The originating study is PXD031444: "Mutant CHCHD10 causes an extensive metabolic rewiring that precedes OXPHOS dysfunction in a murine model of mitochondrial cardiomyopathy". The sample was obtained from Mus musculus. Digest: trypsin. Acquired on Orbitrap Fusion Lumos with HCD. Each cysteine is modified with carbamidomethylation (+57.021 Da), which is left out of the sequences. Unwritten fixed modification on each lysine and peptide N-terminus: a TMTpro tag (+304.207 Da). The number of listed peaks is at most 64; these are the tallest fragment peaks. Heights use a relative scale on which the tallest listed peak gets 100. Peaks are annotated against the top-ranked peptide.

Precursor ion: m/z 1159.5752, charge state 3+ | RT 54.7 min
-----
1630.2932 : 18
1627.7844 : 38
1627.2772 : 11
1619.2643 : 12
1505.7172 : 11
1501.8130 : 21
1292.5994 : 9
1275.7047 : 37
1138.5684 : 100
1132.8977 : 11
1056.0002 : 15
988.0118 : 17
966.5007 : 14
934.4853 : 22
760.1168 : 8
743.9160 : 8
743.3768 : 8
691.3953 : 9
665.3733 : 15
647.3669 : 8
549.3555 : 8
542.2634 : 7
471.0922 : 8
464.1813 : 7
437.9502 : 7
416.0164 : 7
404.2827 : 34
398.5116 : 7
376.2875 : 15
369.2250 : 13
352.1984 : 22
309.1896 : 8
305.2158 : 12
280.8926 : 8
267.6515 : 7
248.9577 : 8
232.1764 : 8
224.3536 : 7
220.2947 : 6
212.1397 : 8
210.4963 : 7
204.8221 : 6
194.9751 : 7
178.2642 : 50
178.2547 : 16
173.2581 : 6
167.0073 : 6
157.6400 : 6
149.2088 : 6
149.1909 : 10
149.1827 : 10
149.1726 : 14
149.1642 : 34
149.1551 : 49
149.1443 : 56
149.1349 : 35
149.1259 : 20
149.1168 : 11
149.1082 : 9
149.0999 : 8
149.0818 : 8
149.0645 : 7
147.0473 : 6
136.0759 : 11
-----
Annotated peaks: 1275.70: y_12+ | 404.28: b_1+ | 934.49: b_6+ | 352.20: y_3-NH3+ | 1501.81: y_14+ | 376.29: a_1+ | 665.37: y_6+ | 966.50: y_9+ | 369.23: y_3+ | 305.22: intact tag | 136.08: Y immonium | 691.40: b_4+ | 464.18: int(NEYG)
First choice: VSAENEYGVGEPYEM(ox)PEPIVATEQPAPPR (prob. 90%)
Modifications: oxidation on M15 | Formula: C147[13C]7H235N35[15N]2O52S | Cleavages seen: 8 of 28 | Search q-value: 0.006 | Precursor neutral mass: 3475.704 Da | Residues whose order the peaks leave open: S2-E4, N5-E6, Y7-M15, P16-E17, P18-V20, A21-E23, Q24-A26, P27-R29